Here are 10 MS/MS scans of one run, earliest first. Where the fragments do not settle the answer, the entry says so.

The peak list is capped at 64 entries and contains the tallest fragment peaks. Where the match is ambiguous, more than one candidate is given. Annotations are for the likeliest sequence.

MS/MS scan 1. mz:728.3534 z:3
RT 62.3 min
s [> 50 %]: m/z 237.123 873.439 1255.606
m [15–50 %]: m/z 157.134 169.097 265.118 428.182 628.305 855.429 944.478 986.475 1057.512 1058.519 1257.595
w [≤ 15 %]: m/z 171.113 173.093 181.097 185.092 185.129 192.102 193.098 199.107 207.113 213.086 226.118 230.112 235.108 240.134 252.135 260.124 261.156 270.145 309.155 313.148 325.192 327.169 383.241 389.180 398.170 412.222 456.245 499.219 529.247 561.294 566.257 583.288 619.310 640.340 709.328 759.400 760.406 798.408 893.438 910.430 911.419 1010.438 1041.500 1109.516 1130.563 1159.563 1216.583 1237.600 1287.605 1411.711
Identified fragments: {"237.123": "a2", "1255.606": "y13", "265.118": "b2", "855.429": "y9", "628.305": "y13^2", "986.475": "y10", "428.182": "b3", "1057.512": "y11", "640.340": "y6", "181.097": "int PT-H2O", "252.135": "int PTA-H2O", "207.113": "int YA-CO", "270.145": "int PTA", "383.241": "y3", "235.108": "int YA", "798.408": "y8", "199.107": "int PT", "1237.600": "y13-H2O", "171.113": "int PT-CO", "1411.711": "y15", "529.247": "int PTAMGA", "398.170": "int YYA", "1041.500": "y21^2", "499.219": "b4", "910.430": "b9-H2O", "260.124": "int TTG", "173.093": "int AT", "619.310": "y13-H2O^2"}
Matches:
1) TYYAATTGVPTAMGASGAEHVK (99%)
Elemental formula: C95H147N25O32S
Monoisotopic mass: 2182.0365 Da
Organism: Cupriavidus metallidurans

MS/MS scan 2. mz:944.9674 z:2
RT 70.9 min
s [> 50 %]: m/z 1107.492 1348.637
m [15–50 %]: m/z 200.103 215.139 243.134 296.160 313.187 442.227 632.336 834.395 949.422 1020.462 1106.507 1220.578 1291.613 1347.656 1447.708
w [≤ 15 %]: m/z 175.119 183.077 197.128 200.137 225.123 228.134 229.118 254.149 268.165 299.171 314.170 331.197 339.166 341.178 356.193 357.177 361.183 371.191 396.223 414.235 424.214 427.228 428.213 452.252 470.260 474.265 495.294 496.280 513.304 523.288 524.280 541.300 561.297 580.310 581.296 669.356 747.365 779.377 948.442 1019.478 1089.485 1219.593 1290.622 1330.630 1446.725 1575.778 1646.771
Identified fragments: {"1348.637": "y14", "1107.492": "y11", "200.103": "int AQ", "1447.708": "y15", "1220.578": "y12", "632.336": "y6", "834.395": "y8", "215.139": "a2", "243.134": "b2", "296.160": "b3-H2O", "1020.462": "y10", "313.187": "int IAQ", "442.227": "b4", "1291.613": "y13", "949.422": "y9", "175.119": "y1", "424.214": "b4-H2O", "361.183": "y3", "314.170": "b3", "228.134": "int QV", "523.288": "b5-H2O", "541.300": "b5", "299.171": "int AQV", "561.297": "y5", "669.356": "b7", "1330.630": "y14-H2O", "747.365": "y7", "580.310": "b6-H2O", "1089.485": "y11-H2O", "200.137": "int QV-CO", "225.123": "b2-H2O", "1575.778": "y16", "513.304": "a5", "474.265": "y4", "524.280": "b5-NH3", "356.193": "int AQVG", "414.235": "a4", "581.296": "b6-NH3", "779.377": "y16-H2O^2"}
Matches:
1) EIAQVGAISAN(+0.98)SDASIGER (99%)
Elemental formula: C77H129N23O32
Monoisotopic mass: 1887.9174 Da
Organism: Cupriavidus metallidurans

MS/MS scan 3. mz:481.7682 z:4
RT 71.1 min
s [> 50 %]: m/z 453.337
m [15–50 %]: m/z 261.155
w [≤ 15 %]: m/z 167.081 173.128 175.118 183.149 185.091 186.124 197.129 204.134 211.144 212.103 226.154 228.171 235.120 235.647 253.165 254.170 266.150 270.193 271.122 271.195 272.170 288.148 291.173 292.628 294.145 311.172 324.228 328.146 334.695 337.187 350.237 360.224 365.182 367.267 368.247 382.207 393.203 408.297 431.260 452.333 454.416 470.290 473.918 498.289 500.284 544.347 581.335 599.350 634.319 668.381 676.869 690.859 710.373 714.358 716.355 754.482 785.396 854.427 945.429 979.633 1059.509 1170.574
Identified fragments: {"261.155": "y3", "360.224": "y4", "431.260": "y5", "945.429": "b8", "714.358": "b6", "754.482": "y8", "204.134": "y2", "271.122": "b2-NH3", "498.289": "b4", "288.148": "b2", "785.396": "b7", "690.859": "b12^2", "544.347": "y6", "1170.574": "b10", "324.228": "int PLL", "393.203": "b7^2", "979.633": "y10", "634.319": "b11^2", "186.124": "y2-H2O", "470.290": "a4"}
Matches:
1) MRPLTDAC(+57.02)PKPLLAVGGK (99%)
Elemental formula: C84H146N24O23S2
Monoisotopic mass: 1923.0434 Da
Organism: Cupriavidus metallidurans

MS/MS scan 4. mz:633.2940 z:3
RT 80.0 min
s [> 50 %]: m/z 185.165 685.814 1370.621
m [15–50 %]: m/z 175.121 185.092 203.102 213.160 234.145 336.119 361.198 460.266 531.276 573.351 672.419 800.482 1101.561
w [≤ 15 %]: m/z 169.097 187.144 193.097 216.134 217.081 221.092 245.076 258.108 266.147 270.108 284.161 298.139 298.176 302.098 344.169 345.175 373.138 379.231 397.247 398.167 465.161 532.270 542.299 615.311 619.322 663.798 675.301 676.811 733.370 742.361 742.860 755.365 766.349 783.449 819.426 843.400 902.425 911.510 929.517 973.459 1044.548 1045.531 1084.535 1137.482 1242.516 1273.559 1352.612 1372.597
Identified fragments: {"175.121": "y1", "619.322": "y5", "755.365": "y13^2", "819.426": "y7"}
Matches:
1) SQGDEGEVFEVTPPSYR isolated at M+1 (40%)

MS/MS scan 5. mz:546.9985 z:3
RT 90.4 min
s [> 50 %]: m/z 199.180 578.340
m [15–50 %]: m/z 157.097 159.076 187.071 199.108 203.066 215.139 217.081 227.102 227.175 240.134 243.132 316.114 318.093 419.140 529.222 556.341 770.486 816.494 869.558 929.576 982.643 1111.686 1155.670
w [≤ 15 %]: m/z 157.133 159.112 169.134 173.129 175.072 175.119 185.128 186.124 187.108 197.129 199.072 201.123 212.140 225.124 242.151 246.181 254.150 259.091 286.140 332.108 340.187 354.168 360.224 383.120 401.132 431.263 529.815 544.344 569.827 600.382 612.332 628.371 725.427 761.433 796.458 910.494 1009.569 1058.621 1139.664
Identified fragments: {"199.180": "a2", "578.340": "y10^2", "1155.670": "y10", "227.175": "b2", "816.494": "y7", "929.576": "y8", "612.332": "int PEISK(+57.02)", "1058.621": "y9", "340.187": "int PEI", "431.263": "y4", "544.344": "y5", "569.827": "y10-NH3^2", "246.181": "y2", "360.224": "y3", "529.815": "y9^2"}
Matches:
1) IIASVPEISK(+57.02)IANVK (75%)

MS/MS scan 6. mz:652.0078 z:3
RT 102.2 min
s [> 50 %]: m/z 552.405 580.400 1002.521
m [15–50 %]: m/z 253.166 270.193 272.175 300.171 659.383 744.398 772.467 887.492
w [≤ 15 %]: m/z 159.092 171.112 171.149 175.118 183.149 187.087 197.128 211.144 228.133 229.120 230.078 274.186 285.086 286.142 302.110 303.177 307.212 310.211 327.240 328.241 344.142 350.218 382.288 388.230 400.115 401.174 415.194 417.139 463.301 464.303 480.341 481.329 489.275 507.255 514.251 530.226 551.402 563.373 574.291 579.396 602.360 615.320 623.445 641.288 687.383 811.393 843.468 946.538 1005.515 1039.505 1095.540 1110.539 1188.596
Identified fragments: {"744.398": "y7", "303.177": "y2", "574.291": "y5", "175.118": "y1", "811.393": "b8", "1039.505": "b10", "843.468": "y8", "641.288": "b6", "1110.539": "b11", "401.174": "y3-NH3", "687.383": "y6", "197.128": "b2"}
Matches:
1) VPNTDNLGLDAVGLGVDQR isolated at M+1 (90%)
Elemental formula: C82H137N25O30
Monoisotopic mass: 1951.9963 Da
Organism: Cupriavidus metallidurans

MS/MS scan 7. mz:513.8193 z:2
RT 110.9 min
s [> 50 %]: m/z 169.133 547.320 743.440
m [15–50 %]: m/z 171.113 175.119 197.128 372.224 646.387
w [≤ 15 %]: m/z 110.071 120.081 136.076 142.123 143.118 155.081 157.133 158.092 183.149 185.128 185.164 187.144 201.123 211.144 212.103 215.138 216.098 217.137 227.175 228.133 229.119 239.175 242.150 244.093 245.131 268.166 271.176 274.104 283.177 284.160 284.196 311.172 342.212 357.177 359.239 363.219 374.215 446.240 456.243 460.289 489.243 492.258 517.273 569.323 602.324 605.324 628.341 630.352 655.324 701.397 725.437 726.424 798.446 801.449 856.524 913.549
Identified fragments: {"743.440": "y7", "547.320": "y5", "169.133": "int PV-CO", "372.224": "y7^2", "646.387": "y6", "197.128": "int PV", "175.119": "y1", "171.113": "b2", "913.549": "y9", "460.289": "y4", "284.160": "int PVS", "143.118": "a2", "185.128": "int AL", "363.219": "y7-H2O^2", "157.133": "int AL-CO", "456.243": "int PVSTA", "284.196": "b3", "268.166": "int GLP", "158.092": "y1-NH3", "359.239": "y3", "183.149": "int LP-CO", "271.176": "y2-NH3", "856.524": "y8", "211.144": "int LP", "342.212": "y3-NH3"}
Matches:
1) LGLPVSTALR (99%)
Elemental formula: C46H83N13O13
Monoisotopic mass: 1025.6233 Da
Organism: Cupriavidus metallidurans

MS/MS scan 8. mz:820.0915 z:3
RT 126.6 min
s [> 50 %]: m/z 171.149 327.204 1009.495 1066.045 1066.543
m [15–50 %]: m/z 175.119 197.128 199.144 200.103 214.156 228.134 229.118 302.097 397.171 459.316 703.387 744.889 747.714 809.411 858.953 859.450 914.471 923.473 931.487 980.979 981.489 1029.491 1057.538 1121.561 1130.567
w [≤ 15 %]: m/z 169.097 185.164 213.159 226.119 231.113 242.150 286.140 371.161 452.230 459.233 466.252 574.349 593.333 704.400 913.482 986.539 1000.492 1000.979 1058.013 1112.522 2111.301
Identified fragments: {"1066.543": "y18^2 M+1", "1009.495": "y17^2", "171.149": "a2", "327.204": "b3", "1066.045": "y18^2", "175.119": "y1", "199.144": "b2", "1121.561": "y19-NH3^2", "809.411": "y13^2", "923.473": "y15^2", "459.316": "y3", "228.134": "int VQ", "981.489": "y16^2 M+1", "931.487": "y7", "703.387": "y5", "859.450": "y14^2 M+1", "914.471": "y7-NH3", "744.889": "y12^2", "214.156": "int QL-CO", "858.953": "y14^2", "302.097": "int GDE", "229.118": "int EV", "1057.538": "y18-NH3^2", "1029.491": "y8-NH3", "980.979": "y16^2", "466.252": "y7^2", "1000.979": "y17-NH3^2", "242.150": "int QL", "574.349": "y4", "913.482": "y7-H2O", "1000.492": "y17-H2O^2", "213.159": "int VL", "286.140": "int LGD", "185.164": "int VL-CO"}
Matches:
1) VVQLGDEVEVMVLDIDEDKRR isolated at M+1 (98%)
Elemental formula: C104H177N29O37S
Monoisotopic mass: 2456.2581 Da
Organism: Cupriavidus metallidurans

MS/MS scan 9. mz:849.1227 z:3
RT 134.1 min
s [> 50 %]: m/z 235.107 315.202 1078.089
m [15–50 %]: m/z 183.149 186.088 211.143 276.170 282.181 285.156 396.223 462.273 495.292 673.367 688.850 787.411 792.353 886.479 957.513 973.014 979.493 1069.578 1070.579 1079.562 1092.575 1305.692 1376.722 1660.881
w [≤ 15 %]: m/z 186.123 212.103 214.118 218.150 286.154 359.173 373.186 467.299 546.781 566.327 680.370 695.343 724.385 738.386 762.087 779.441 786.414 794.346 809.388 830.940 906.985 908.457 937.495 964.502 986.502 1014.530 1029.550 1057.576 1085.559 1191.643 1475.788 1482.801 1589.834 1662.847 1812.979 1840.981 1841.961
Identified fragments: no assignments
Matches: unidentified

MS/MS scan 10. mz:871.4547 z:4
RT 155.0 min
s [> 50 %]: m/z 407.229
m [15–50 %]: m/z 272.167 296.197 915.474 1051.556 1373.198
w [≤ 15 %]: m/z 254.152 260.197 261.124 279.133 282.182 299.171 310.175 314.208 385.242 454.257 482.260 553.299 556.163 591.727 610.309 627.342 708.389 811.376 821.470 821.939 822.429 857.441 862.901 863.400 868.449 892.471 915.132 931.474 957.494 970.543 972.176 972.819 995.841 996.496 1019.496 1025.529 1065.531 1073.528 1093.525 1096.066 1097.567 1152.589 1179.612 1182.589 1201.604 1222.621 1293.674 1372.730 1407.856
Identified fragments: {"407.229": "y3", "296.197": "b3-H2O", "915.474": "y25^3 M+1", "314.208": "b3", "1179.612": "b13", "261.124": "int PY", "310.175": "y2", "1096.066": "y19^2", "1201.604": "y10", "482.260": "b5-NH3", "299.171": "int LAN", "821.470": "y7", "1152.589": "y20^2", "1025.529": "b12-NH3", "1073.528": "y9", "915.132": "y25^3", "868.449": "b18^2", "627.342": "b7", "385.242": "b4", "708.389": "y6", "553.299": "b6-NH3", "610.309": "b7-NH3"}
Matches:
1) LSLANAGIGSASHLC(+57.02)GLLFQSAIQTELTTVPYK with a sodium ion in place of a proton (+21.982 Da); the site is not settled (40%)

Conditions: The sample was taken from Cupriavidus metallidurans CH34. Recorded for this sample: medium: Tris-buffered mineral salt medium with sodium gluconate. Enzyme: trypsin. The spectra come from Orbitrap Exploris 480, and fragmentation was by HCD.